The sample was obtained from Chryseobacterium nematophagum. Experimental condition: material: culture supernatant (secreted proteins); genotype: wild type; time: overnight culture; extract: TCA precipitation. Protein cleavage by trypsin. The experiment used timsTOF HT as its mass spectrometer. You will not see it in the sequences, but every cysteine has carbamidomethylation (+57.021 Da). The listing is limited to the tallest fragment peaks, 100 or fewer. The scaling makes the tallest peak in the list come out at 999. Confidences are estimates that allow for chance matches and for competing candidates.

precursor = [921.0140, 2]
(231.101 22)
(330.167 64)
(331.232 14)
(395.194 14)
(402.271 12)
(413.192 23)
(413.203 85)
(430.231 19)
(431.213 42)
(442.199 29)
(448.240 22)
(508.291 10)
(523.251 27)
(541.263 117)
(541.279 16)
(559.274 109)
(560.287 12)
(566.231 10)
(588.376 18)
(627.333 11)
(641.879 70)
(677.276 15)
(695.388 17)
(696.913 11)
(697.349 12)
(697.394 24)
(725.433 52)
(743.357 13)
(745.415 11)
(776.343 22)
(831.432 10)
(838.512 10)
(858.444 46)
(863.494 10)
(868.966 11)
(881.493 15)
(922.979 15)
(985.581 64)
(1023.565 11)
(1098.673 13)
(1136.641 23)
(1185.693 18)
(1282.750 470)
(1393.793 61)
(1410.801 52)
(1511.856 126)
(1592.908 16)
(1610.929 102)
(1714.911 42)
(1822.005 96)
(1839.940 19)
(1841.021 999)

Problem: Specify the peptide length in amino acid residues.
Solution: A total of 17 residues.

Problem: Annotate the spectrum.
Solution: 331.232 [y3], 402.271 [y4], 588.376 [y6], 725.433 [y7], 838.512 [y8], 985.581 [y9], 1098.673 [y10], 1185.693 [y11], 1282.750 [y12], 641.879 [y12^2+], 1410.801 [y13], 1511.856 [y14], 1610.929 [y15], 231.101 [b2], 330.167 [b3], 431.213 [b4], 559.274 [b5], 743.357 [b7], 627.333 [b11^2+], 1393.793 [y13-NH3], 696.913 [y13-H2O^2+], 697.394 [y13-NH3^2+], 1592.908 [y15-H2O], 413.203 [b4-H2O], 541.263 [b5-H2O], 1841.021 [prec], 695.388 [int(PSIFIH)]

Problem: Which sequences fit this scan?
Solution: TEVTQPSIFIHSVAALK
Confidence in the match: 0.99

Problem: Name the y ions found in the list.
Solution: y3, y4, y6, y7, y8, y9, y10, y11, y12, y13, y14 and y15.

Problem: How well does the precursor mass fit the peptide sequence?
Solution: m/z calculated: 921.0120. Resulting error: +2.2 ppm.

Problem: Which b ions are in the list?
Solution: b2, b3, b4, b5, b7 and b11.